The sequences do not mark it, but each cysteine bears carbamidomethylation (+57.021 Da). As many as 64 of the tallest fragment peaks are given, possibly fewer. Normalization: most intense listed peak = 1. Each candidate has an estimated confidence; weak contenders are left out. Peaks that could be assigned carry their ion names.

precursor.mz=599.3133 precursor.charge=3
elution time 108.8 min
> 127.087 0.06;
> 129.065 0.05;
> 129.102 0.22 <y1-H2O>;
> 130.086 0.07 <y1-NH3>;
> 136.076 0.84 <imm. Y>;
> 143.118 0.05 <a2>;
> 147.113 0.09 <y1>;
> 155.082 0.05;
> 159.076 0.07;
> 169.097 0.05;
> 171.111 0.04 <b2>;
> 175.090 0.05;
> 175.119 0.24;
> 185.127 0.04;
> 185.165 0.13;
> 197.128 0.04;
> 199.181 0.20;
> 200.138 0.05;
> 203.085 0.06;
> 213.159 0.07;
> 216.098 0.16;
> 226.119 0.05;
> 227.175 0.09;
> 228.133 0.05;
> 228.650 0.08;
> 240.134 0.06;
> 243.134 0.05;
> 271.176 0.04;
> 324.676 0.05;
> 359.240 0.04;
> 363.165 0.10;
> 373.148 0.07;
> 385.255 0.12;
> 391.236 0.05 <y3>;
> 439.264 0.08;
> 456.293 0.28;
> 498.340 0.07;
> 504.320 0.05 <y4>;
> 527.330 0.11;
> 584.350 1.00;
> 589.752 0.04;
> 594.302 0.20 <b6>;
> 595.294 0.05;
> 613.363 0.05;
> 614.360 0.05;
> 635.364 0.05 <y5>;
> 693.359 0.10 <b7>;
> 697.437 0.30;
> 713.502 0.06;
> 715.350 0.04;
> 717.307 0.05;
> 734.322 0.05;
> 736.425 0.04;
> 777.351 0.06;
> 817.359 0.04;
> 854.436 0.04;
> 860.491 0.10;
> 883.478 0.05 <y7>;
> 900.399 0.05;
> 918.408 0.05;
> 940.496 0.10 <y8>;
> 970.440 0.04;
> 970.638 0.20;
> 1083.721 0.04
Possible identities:
1) GIHTNAVYGFTMILMK: 0.99
Modifications: none
Formula: C82H130N20O21S2
Monoisotopic mass: 1794.9161 Da
Mass error: +1.1 ppm
Bond coverage: 9 of 15
Protein's organism: Bacillus atrophaeus
Observed mass: 1794.918 Da

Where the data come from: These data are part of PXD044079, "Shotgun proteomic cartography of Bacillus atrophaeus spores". The origin of the sample is Bacillus atrophaeus ATCC 9372. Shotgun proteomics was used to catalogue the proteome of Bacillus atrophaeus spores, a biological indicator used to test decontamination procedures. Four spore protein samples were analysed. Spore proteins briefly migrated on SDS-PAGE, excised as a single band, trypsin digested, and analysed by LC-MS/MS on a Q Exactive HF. Digested with trypsin. Note that the instrument was Q Exactive HF.